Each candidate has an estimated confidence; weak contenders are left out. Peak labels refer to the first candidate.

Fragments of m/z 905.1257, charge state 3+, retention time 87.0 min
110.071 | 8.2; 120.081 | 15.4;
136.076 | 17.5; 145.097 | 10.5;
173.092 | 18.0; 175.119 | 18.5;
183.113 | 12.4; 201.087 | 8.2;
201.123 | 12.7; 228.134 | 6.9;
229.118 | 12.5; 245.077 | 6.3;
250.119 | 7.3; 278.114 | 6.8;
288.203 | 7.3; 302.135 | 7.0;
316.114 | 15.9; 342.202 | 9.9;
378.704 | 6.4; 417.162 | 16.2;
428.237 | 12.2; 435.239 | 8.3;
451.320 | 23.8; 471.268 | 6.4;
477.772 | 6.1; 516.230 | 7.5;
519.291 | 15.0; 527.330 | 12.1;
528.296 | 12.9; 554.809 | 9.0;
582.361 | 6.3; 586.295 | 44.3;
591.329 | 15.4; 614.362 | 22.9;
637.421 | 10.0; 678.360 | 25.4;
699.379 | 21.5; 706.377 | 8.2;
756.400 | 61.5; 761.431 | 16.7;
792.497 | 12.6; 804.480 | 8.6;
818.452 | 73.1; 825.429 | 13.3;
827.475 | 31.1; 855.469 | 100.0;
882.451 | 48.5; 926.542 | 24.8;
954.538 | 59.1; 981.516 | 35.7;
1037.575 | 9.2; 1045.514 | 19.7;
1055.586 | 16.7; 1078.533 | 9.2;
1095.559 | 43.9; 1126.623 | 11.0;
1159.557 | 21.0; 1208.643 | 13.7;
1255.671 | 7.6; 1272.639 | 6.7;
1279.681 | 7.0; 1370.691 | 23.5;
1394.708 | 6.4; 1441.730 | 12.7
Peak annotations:
| m/z | ion |
|---|---|
| 120.081 | Imm-F |
| 136.076 | Imm-Y |
| 145.097 | int. TA-CO |
| 173.092 | int. TA |
| 175.119 | y1 |
| 183.113 | int. TV-H2O |
| 201.087 | int. AE |
| 201.123 | int. TV |
| 228.134 | int. LN |
| 229.118 | int. DI |
| 245.077 | int. ED |
| 250.119 | int. NY-CO |
| 278.114 | int. NY |
| 288.203 | y2 |
| 302.135 | int. TAE |
| 316.114 | int. AED |
| 378.704 | b7++ |
| 417.162 | int. TAED |
| 428.237 | b8++ |
| 435.239 | y3 |
| 471.268 | b4 |
| 477.772 | b9++ |
| 519.291 | b10-H2O++ |
| 527.330 | y5-CH4SO |
| 528.296 | b10++ |
| 554.809 | b11-H2O++ |
| 586.295 | b5 |
| 591.329 | y5 |
| 614.362 | y6-CH4SO |
| 678.360 | y6 |
| 699.379 | b6 |
| 756.400 | b7 |
| 761.431 | y7-CH4SO |
| 818.452 | y8-CH4SO |
| 825.429 | y7 |
| 827.475 | a8 |
| 855.469 | b8 |
| 882.451 | y8 |
| 926.542 | a9 |
| 954.538 | b9 |
| 981.516 | y9-CH4SO |
| 1037.575 | b10-H2O |
| 1045.514 | y9 |
| 1055.586 | b10 |
| 1095.559 | y10-CH4SO |
| 1126.623 | b11 |
| 1159.557 | y10 |
| 1208.643 | y11-CH4SO |
| 1255.671 | b12 |
| 1272.639 | y11 |
| 1279.681 | y12-CH4SO |
| 1370.691 | b13 |
| 1394.708 | y13-CH4SO |
| 1441.730 | b14 |
Suggested sequence: NRTVDIGVVTAEDALNYGFSGVM[Oxidation]LR
Estimated confidence: confident
Theoretical neutral mass: 2712.3541 Da
Observed mass: 2712.355 Da
Order taken from the database: N1-V4, G21-V22

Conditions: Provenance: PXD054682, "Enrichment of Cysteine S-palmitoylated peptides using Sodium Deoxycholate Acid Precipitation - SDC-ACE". Species listed for the study: Acyrthosiphon pisum and Mus musculus. Sample details: material: tissue membrane protein fraction (pooled TMT mix of six tissues); tmt channels: kidney, heart, brain, liver, brown adipose tissue, white adipose tissue (2 replicates each), tissue mixture; extract: SDC-ACE enriched de-palmitoylated peptides; method: TMTpro labelling, high pH RP fractionation, Orbitrap Exploris 480, HCD; fraction: high pH fraction 05. Enzymatic digestion was performed using trypsin. The fragments were produced by HCD.